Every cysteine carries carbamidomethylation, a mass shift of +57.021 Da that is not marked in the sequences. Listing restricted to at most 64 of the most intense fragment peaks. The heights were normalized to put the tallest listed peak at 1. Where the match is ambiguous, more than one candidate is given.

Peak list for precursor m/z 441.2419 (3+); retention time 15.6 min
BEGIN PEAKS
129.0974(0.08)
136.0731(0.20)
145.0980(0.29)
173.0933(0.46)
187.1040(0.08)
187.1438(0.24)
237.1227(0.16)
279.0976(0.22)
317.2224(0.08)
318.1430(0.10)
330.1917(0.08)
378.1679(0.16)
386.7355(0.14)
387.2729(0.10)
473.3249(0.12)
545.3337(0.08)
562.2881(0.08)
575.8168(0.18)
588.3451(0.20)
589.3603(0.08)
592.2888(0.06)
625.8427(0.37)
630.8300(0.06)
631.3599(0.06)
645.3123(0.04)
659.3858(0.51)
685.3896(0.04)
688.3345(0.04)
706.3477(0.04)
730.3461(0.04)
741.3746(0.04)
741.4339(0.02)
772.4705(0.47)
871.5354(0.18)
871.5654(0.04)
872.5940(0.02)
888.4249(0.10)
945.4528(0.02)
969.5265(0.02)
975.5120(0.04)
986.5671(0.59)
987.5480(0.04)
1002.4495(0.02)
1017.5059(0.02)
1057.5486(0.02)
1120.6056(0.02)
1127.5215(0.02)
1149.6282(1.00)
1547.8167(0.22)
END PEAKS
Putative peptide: ATYDVIADGKIR
Reliability: very strong, 99%
Next best: none
Calculated monoisotopic mass: 1320.7038 Da
Mass error: +0.1 ppm
Intensity explained: 73%
Bonds covered: 8 of 11
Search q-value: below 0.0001
Measured neutral mass: 1320.704 Da
Order taken from the database: G9-R12
Interpreted peaks:
- 136.0731: imm(Y)
- 145.0980: a2
- 173.0933: b2
- 279.0976: internal-YD
- 318.1430: b3-H2O
- 330.1917: y6 2+
- 378.1679: internal-YDV
- 386.7355: y7 2+
- 473.3249: y4
- 588.3451: y5
- 625.8427: y11 2+
- 645.3123: b6-H2O
- 659.3858: y6
- 772.4705: y7
- 871.5354: y8
- 888.4249: b9-H2O
- 969.5265: y9-NH3
- 986.5671: y9
- 1017.5059: b10-NH3
- 1149.6282: y10

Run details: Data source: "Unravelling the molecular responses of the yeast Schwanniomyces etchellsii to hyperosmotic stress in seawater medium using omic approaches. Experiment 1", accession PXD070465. Recorded for this sample: organism: Schwanniomyces etchellsii; strain: CECT 11406; material: yeast cells. The proteins were cleaved with trypsin. Measurements were performed with TripleTOF 6600+ as the instrument.